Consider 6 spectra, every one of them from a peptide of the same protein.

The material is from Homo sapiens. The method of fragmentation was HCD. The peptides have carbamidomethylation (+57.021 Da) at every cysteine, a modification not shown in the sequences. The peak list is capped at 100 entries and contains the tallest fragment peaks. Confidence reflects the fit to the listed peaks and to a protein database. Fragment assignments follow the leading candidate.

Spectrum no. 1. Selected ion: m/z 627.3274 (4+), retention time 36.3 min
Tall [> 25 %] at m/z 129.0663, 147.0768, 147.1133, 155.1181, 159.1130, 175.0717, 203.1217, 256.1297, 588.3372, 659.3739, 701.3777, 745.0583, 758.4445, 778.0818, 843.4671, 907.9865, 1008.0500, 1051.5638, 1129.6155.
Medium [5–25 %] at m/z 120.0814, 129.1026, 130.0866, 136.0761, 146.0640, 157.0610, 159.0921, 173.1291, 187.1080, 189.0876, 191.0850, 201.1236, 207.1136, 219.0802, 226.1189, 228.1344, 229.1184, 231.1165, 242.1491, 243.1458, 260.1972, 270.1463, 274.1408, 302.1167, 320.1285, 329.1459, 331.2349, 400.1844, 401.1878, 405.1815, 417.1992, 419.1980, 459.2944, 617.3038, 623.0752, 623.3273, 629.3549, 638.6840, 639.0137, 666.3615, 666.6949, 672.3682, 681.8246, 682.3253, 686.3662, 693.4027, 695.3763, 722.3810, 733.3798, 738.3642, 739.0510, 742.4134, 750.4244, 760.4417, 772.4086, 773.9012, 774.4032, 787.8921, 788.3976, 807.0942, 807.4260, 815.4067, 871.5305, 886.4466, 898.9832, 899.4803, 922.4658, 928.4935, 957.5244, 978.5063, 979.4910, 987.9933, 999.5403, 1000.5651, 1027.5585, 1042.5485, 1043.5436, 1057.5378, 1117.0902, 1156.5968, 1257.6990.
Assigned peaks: 147.11 -> y1 +K | 260.20 -> y2 +I | 331.23 -> y3 +A | 459.29 -> y4 +Q | 588.34 -> y5 +E | 659.37 -> y6 +A | 758.44 -> y7 +V | 871.53 -> y8 +L | 1000.57 -> y9 +E | 1129.62 -> y10 +E | 1257.70 -> y11 +K | 629.35 -> y11^2+ | 693.40 -> y12^2+ +K | 750.42 -> y13^2+ +N | 843.47 -> y14^2+ +W | 907.99 -> y15^2+ +E | 957.52 -> y16^2+ +V | 638.68 -> y16^3+ | 1008.05 -> y17^2+ +T | 672.37 -> y17^3+ | 1051.56 -> y18^2+ +S | 701.38 -> y18^3+ | 1117.09 -> y19^2+ +M | 745.06 -> y19^3+ | 778.08 -> y20^3+ +V | 807.09 -> y21^3+ +S | 175.07 -> b2 +SS | 274.14 -> b3 +V | 405.18 -> b4 +M | 129.10 -> y1-H2O | 130.09 -> y1-NH3 | 898.98 -> y15-H2O^2+ | 899.48 -> y15-NH3^2+ | 999.54 -> y17-NH3^2+ | 1042.55 -> y18-H2O^2+ | 157.06 -> b2-H2O | 256.13 -> b3-H2O | 147.08 -> a2 | 623.08 -> prec-NH3^4+ | 159.11 -> int(SV-CO) | 173.13 -> int(TV-CO) | 187.11 -> int(SV) | 189.09 -> int(ST) | 191.09 -> int(MS-CO) | 201.12 -> int(TV) | 203.12 -> int(VM-CO) | 219.08 -> int(MS) | 229.12 -> int(VE) | 231.12 -> int(VM) | 243.15 -> int(NK) | 302.12 -> int(MST-H2O) | 320.13 -> int(MST) | 329.15 -> int(AEQ) | 400.18 -> int(AEQA) | 417.20 -> int(STVE) | 419.20 -> int(VMST) | 159.09 -> Imm-W | 623.33 -> prec-NH3^4+ M+1 | 639.01 -> y16^3+ M+1 | 807.43 -> y21^3+ M+1
Best candidate: SSVMSTVEWNKKEELVAEQAIK (0.99)

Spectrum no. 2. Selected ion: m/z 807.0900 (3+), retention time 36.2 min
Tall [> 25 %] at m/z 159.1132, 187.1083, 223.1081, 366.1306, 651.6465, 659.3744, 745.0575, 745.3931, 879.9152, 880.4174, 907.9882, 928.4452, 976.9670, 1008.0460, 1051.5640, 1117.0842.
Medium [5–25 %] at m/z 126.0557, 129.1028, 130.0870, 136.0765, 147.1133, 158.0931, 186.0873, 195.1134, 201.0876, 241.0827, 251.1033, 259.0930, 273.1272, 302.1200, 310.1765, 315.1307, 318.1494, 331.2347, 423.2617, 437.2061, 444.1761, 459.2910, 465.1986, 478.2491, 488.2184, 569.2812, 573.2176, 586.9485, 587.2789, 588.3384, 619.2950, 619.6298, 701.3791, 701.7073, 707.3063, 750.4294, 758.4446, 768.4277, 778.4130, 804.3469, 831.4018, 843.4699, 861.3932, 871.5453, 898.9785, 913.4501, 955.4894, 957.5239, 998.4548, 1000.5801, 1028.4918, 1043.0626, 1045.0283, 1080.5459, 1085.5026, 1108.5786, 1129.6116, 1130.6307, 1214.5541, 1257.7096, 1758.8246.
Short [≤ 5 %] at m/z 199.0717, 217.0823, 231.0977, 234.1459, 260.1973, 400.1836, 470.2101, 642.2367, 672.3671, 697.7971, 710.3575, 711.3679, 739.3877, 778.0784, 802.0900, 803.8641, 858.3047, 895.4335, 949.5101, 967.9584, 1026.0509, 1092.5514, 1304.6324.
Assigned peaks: 147.11 -> y1 +K | 260.20 -> y2 +I | 331.23 -> y3 +A | 459.29 -> y4 +Q | 588.34 -> y5 +E | 659.37 -> y6 +A | 758.44 -> y7 +V | 1000.58 -> y9 +EL | 1129.61 -> y10 +E | 1257.71 -> y11 +K | 750.43 -> y13^2+ +NK | 843.47 -> y14^2+ +W | 907.99 -> y15^2+ +E | 957.52 -> y16^2+ +V | 1008.05 -> y17^2+ +T | 1051.56 -> y18^2+ +S | 701.38 -> y18^3+ | 1117.08 -> y19^2+ +M | 745.06 -> y19^3+ | 778.08 -> y20^3+ +V | 187.11 -> b2 +SV | 318.15 -> b3 +M | 710.36 -> b12^2+ | 1045.03 -> b18^2+ | 1080.55 -> b19^2+ +A | 129.10 -> y1-H2O | 130.09 -> y1-NH3 | 898.98 -> y15-H2O^2+ | 1043.06 -> y18-NH3^2+ | 1108.58 -> y19-NH3^2+ | 488.22 -> b5-H2O | 159.11 -> a2 | 201.09 -> int(AE) | 231.10 -> int(EE-CO) | 241.08 -> int(EE-H2O) | 259.09 -> int(EE) | 400.18 -> int(AEQA) | 701.71 -> y18^3+ M+1 | 745.39 -> y19^3+ M+1 | 778.41 -> y20^3+ M+1
Best candidate: SVMSTVEWNKKEELVAEQAIK (0.99)

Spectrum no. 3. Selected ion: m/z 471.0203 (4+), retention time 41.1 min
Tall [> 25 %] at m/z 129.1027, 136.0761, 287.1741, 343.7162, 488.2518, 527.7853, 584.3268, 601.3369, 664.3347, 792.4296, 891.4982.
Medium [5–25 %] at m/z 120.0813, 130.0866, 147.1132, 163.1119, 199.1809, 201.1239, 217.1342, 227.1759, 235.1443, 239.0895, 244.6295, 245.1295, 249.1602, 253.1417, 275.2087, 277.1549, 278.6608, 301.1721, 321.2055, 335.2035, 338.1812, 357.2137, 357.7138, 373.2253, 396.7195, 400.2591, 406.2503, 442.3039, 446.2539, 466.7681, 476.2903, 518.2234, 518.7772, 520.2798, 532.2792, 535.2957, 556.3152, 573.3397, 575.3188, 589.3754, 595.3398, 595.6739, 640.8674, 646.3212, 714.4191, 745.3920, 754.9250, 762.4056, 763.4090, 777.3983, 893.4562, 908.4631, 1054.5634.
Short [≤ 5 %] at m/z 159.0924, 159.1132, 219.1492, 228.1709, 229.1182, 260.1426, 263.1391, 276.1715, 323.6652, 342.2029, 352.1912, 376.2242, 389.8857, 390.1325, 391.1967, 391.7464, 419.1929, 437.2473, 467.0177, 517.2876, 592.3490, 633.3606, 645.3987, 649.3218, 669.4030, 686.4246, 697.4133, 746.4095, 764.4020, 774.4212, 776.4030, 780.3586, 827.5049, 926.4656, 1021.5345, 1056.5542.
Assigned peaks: 147.11 -> y1 +K | 275.21 -> y2 +K | 406.25 -> y3 +M | 535.30 -> y4 +E | 664.33 -> y5 +E | 792.43 -> y6 +K | 396.72 -> y6^2+ | 891.50 -> y7 +V | 446.25 -> y7^2+ | 1054.56 -> y8 +Y | 527.79 -> y8^2+ | 352.19 -> y8^3+ | 584.33 -> y9^2+ +L | 389.89 -> y9^3+ | 640.87 -> y10^2+ +I | 697.41 -> y11^2+ +I | 754.93 -> y12^2+ +D | 595.34 -> y14^3+ +FK | 245.13 -> b2 +PF | 373.23 -> b3 +K | 488.25 -> b4 +D | 244.63 -> b4^2+ | 601.34 -> b5 +I | 301.17 -> b5^2+ | 714.42 -> b6 +I | 357.71 -> b6^2+ | 827.50 -> b7 +L | 129.10 -> y1-H2O | 130.09 -> y1-NH3 | 646.32 -> y5-H2O | 323.67 -> y5-H2O^2+ | 774.42 -> y6-H2O | 437.25 -> y7-H2O^2+ | 518.78 -> y8-H2O^2+ | 575.32 -> y9-H2O^2+ | 746.41 -> y12-NH3^2+ | 217.13 -> a2 | 573.34 -> a5 | 686.42 -> a6 | 466.77 -> prec-NH3^4+ | 199.18 -> int(II-CO) | 201.12 -> int(DI-CO) | 227.18 -> int(II) | 228.17 -> int(VK) | 229.12 -> int(DI) | 235.14 -> int(YV-CO) | 249.16 -> int(LY-CO) | 260.14 -> int(MK) | 263.14 -> int(YV) | 276.17 -> int(FK) | 277.15 -> int(LY) | 342.20 -> int(DII) | 357.21 -> int(KDI) | 376.22 -> int(LYV) | 390.13 -> int(EEM) | 391.20 -> int(FKD) | 520.28 -> int(YVKE) | 120.08 -> Imm-F | 136.08 -> Imm-Y | 467.02 -> prec-NH3^4+ M+1 | 595.67 -> y14^3+ M+1
Best candidate: PFKDIILYVKEEMKK (0.99)

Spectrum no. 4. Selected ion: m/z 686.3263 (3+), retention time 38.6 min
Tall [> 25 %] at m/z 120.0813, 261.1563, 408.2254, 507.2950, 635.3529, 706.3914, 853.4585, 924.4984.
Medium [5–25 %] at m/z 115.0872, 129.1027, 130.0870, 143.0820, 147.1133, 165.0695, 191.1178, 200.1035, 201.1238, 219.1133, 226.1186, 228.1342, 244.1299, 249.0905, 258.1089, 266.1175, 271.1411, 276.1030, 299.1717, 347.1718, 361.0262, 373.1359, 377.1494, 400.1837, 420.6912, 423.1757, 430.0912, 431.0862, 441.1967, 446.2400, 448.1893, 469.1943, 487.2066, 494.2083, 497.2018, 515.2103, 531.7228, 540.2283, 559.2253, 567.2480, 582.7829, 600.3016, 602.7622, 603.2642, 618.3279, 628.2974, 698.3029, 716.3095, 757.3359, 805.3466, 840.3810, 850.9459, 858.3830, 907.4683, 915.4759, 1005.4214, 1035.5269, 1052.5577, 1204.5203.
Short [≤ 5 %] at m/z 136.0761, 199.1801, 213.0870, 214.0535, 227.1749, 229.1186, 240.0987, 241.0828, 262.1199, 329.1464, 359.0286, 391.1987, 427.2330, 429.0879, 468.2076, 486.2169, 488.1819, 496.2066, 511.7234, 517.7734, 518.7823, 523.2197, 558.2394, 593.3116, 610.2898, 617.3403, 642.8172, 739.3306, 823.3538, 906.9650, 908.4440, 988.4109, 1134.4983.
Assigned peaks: 147.11 -> y1 +K | 261.16 -> y2 +N | 408.23 -> y3 +F | 507.30 -> y4 +V | 635.35 -> y5 +Q | 706.39 -> y6 +A | 853.46 -> y7 +F | 427.23 -> y7^2+ | 924.50 -> y8 +A | 1052.56 -> y9 +Q | 600.30 -> y10^2+ +M[Oxidation] | 143.08 -> b2 +AA | 271.14 -> b3 +Q | 400.18 -> b4 +E | 515.21 -> b5 +D | 628.30 -> b6 +L | 757.34 -> b7 +E | 858.38 -> b8 +T | 1005.42 -> b9 +M[Oxidation] | 1204.52 -> b11 +QA | 129.10 -> y1-H2O | 130.09 -> y1-NH3 | 244.13 -> y2-NH3 | 391.20 -> y3-NH3 | 618.33 -> y5-NH3 | 907.47 -> y8-NH3 | 1035.53 -> y9-NH3 | 497.20 -> b5-H2O | 610.29 -> b6-H2O | 739.33 -> b7-H2O | 840.38 -> b8-H2O | 115.09 -> a2 | 191.12 -> int(AF-CO) | 200.10 -> int(AQ) | 201.12 -> int(DL-CO) | 219.11 -> int(AF) | 228.13 -> int(QV) | 229.12 -> int(DL) | 240.10 -> int(QE-H2O) | 249.09 -> int(TM[Oxidation]) | 258.11 -> int(QE) | 262.12 -> int(FN) | 276.10 -> int(M[Oxidation]Q) | 299.17 -> int(AQV) | 329.15 -> int(AQE) | 347.17 -> int(QAF) | 373.14 -> int(QED) | 377.15 -> int(TM[Oxidation]Q) | 446.24 -> int(FAQV) | 448.19 -> int(TM[Oxidation]QA) | 487.21 -> int(EDLE) | 494.21 -> int(M[Oxidation]QAF) | 120.08 -> Imm-F
Best candidate: AAQEDLETM[Oxidation]QAFAQVFNK (0.99)

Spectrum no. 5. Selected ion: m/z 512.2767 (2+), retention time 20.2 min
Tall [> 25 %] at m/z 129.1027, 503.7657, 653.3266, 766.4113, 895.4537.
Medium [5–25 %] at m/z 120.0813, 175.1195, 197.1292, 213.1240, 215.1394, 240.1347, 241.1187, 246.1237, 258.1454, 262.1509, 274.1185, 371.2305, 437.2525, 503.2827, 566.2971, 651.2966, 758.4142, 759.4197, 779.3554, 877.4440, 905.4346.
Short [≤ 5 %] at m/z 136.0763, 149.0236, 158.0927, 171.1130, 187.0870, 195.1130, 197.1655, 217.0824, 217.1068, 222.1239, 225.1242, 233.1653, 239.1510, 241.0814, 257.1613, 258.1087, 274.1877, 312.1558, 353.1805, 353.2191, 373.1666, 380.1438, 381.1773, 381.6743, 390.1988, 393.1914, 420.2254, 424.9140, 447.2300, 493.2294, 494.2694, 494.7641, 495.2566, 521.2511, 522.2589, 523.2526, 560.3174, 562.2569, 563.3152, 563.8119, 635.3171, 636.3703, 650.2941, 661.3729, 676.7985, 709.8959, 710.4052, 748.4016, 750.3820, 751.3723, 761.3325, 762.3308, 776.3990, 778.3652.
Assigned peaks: 175.12 -> y1 +R | 274.19 -> y2 +V | 437.25 -> y3 +Y | 566.30 -> y4 +E | 653.33 -> y5 +S | 766.41 -> y6 +L | 895.45 -> y7 +E | 258.15 -> b2 +KE | 371.23 -> b3 +L | 158.09 -> y1-NH3 | 257.16 -> y2-NH3 | 420.23 -> y3-NH3 | 635.32 -> y5-H2O | 748.40 -> y6-H2O | 877.44 -> y7-H2O | 240.13 -> b2-H2O | 241.12 -> b2-NH3 | 353.22 -> b3-H2O | 503.77 -> prec-NH3^2+ | 217.08 -> int(SE) | 380.14 -> int(SEY) | 493.23 -> int(LSEY) | 136.08 -> Imm-Y
Best candidate: KELSEYVR (0.99)

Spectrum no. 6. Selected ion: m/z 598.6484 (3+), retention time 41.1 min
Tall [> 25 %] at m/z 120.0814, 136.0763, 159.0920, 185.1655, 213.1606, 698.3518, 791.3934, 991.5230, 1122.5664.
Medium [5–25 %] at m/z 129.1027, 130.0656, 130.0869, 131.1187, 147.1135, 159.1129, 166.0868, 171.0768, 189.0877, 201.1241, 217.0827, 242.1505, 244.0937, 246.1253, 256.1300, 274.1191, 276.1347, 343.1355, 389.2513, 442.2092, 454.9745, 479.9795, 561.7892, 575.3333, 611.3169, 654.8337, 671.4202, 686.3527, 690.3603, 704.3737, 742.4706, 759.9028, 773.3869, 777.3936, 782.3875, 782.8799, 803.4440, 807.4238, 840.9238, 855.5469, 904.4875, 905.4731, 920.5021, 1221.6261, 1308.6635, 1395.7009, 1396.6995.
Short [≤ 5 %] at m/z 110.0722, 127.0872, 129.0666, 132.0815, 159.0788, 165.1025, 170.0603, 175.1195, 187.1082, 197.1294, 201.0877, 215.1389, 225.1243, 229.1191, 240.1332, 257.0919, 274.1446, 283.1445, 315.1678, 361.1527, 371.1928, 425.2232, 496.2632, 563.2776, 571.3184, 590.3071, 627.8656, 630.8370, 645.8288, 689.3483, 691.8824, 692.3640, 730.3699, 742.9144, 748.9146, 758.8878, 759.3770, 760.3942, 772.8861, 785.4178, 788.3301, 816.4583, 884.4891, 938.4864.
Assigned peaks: 147.11 -> y1 +K | 389.25 -> y3 +NK | 575.33 -> y4 +W | 704.37 -> y5 +E | 803.44 -> y6 +V | 904.49 -> y7 +T | 991.52 -> y8 +S | 496.26 -> y8^2+ | 1122.57 -> y9 +M | 561.79 -> y9^2+ | 1221.63 -> y10 +V | 611.32 -> y10^2+ | 1308.66 -> y11 +S | 654.83 -> y11^2+ | 1395.70 -> y12 +S | 698.35 -> y12^2+ | 791.39 -> y13^2+ +W | 840.92 -> y14^2+ +V | 213.16 -> b2 +IV | 129.10 -> y1-H2O | 130.09 -> y1-NH3 | 686.35 -> y5-H2O | 785.42 -> y6-H2O | 645.83 -> y11-H2O^2+ | 689.35 -> y12-H2O^2+ | 782.39 -> y13-H2O^2+ | 782.88 -> y13-NH3^2+ | 185.17 -> a2 | 159.11 -> int(SV-CO) | 171.08 -> int(ST-H2O) | 187.11 -> int(SV) | 189.09 -> int(ST) | 201.12 -> int(TV) | 229.12 -> int(VE) | 246.13 -> int(WS-CO) | 274.12 -> int(WS) | 361.15 -> int(WSS) | 159.09 -> Imm-W | 1396.70 -> y12 M+1
Best candidate: IVWSSVMSTVEWNKK (0.99)

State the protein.
eIF5-mimic protein 2 (BZW1, Q7L1Q6).

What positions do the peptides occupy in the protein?
AAQEDLETMQAFAQVFNK (99-116), KELSEYVR (239-246), PFKDIILYVKEEMKK (270-284), IVWSSVMSTVEWNKK (295-309), SSVMSTVEWNKKEELVAEQAIK (298-319), SVMSTVEWNKKEELVAEQAIK (299-319).

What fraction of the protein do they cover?
They account for 66 of the protein's 419 residues (16%).